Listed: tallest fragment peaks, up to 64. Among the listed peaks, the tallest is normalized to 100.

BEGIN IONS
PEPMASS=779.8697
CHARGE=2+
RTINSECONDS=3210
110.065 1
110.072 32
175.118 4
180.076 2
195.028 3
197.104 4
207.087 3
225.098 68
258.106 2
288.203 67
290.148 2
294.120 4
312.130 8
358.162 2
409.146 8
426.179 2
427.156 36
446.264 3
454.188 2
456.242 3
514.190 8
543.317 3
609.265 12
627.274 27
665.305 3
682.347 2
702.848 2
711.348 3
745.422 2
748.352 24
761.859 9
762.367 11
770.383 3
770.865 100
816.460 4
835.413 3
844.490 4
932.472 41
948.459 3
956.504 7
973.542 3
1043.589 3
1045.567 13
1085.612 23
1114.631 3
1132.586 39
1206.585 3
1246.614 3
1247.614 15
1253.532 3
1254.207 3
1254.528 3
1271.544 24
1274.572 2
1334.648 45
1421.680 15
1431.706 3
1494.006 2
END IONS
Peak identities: 175.118 [y1 +R]; 288.203 [y2 +L]; 665.305 [y5 +MMD]; 835.413 [y7 +GL]; 932.472 [y8 +P]; 1132.586 [y10 +SL]; 1247.614 [y11 +N(deam)]; 1334.648 [y12 +S]; 1421.680 [y13 +S]; 711.348 [y13(2+)]; 225.098 [b2 +HS]; 312.130 [b3 +S]; 427.156 [b4 +N(deam)]; 514.190 [b5 +S]; 627.274 [b6 +L]; 1271.544 [b12]; 207.087 [b2-H2O]; 294.120 [b3-H2O]; 409.146 [b4-H2O]; 609.265 [b6-H2O]; 1253.532 [b12-H2O]; 1254.528 [b12-NH3]; 197.104 [a2]; 770.865 [precursor-H2O(2+)]; 110.072 [immonium H]
Match: HSSN(deam)SLPGLMMDLR - 99%
Mods: deamidation on N4
Elemental formula: C64H107N19O22S2
Error: -2.0 ppm
Explained intensity: 78%
Bond coverage: 10 of 13
Taxon: Homo sapiens
Precursor neutral mass: 1557.725 Da
Stretches of unproven order: G8-L9, M10-D12

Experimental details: In terms of species, the sample is from Homo sapiens. Proteolysis: trypsin. How were the ions fragmented? By HCD.